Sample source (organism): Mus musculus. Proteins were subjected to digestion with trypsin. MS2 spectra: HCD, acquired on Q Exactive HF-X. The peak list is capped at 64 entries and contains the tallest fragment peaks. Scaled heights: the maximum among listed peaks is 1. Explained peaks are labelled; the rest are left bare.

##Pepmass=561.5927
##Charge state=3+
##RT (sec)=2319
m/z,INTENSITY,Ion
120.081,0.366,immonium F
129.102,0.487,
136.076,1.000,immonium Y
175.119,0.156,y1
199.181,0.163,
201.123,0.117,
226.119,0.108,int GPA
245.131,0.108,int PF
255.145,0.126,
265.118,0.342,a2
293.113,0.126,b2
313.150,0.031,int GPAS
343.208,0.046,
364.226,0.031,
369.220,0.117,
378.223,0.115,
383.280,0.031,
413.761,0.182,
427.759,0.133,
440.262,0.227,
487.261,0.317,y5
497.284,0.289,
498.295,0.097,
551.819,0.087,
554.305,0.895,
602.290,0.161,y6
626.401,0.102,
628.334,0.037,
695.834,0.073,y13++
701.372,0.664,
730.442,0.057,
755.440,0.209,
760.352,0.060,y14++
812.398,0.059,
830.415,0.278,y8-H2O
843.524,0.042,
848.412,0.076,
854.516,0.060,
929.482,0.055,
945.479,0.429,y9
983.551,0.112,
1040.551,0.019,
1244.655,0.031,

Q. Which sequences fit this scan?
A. YEDSDKPFVDGPASR
Reliability: 0.99

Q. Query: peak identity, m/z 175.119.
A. The ion y1 gives the peak at m/z 175.119; it corresponds to the last residue (R), charge 1+.